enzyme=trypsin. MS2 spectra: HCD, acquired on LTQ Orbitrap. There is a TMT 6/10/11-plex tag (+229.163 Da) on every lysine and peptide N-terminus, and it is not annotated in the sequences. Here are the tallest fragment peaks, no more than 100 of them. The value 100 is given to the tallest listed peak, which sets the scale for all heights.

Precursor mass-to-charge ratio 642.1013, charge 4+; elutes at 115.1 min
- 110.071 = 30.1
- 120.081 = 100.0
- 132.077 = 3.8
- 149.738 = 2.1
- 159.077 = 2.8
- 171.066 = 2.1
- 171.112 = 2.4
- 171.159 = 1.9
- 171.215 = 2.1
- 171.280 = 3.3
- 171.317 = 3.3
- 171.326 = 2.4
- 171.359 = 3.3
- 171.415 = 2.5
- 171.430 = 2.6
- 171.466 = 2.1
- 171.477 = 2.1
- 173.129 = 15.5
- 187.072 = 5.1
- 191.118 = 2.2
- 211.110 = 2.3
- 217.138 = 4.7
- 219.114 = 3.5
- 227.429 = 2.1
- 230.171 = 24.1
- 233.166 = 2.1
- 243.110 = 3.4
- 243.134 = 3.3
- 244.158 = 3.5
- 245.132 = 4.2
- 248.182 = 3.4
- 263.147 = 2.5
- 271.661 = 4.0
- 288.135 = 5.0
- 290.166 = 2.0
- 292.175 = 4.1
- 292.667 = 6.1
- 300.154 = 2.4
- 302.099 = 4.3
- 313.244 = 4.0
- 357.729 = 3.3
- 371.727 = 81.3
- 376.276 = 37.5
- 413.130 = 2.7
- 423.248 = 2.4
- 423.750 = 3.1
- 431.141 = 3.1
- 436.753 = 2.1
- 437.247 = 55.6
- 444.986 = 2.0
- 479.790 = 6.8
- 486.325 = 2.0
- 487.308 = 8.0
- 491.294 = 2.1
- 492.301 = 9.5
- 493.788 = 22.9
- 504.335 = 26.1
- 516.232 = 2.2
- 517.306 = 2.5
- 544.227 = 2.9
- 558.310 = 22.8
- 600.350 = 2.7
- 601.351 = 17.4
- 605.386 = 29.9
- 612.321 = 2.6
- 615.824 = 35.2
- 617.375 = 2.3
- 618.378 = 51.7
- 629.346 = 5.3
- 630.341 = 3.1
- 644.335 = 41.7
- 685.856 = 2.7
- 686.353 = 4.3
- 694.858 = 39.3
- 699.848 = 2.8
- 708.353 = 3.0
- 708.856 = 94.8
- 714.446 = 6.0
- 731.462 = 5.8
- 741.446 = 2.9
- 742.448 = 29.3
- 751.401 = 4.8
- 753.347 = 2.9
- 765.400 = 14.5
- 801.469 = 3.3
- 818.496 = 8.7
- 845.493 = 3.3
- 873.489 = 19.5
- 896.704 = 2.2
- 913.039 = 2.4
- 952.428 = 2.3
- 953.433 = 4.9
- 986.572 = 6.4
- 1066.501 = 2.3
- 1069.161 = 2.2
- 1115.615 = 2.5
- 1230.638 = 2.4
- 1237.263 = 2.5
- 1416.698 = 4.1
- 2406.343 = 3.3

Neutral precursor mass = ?
By the relation M = (m/z − 1.00728) × 4, M is 2564.376 Da.

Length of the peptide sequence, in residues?
18 residues long.

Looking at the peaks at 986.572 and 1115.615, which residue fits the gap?
Here the gap is 129.043, a match for glutamate (E) with its residue mass of 129.043.

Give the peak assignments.
376.276 y1 +K; 504.335 y2 +Q; 618.378 y3 +N; 731.462 y4 +I; 818.496 y5 +S; 492.301 b2 +YV; 605.386 b3 +L; 742.448 b4 +H; 371.727 b4^2; 873.489 b5 +M; 437.247 b5^2; 986.572 b6 +I; 493.788 b6^2; 1115.615 b7 +E; 558.310 b7^2; 1230.638 b8 +D; 615.824 b8^2; 644.335 b9^2 +G; 1416.698 b10 +E; 708.856 b10^2; 765.400 b11^2 +I; 486.325 y2-H2O; 487.308 y2-NH3; 244.158 y2-NH3^2; 601.351 y3-NH3; 801.469 y5-NH3; 436.753 y6-NH3^2; 699.848 b10-H2O^2; 714.446 a4; 845.493 a5; 159.077 internal AS; 187.072 internal GE; 191.118 internal FA-CO; 217.138 internal MI-CO; 219.114 internal FA; 243.110 internal NQ; 243.134 internal IE; 245.132 internal MI; 300.154 internal GEI; 302.099 internal EDG; 431.141 internal EDGE; 110.071 imm H; 120.081 imm F; 230.171 cleaved tag

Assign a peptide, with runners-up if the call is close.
{"YVLHMIEDGEIFASINQK": "99%"}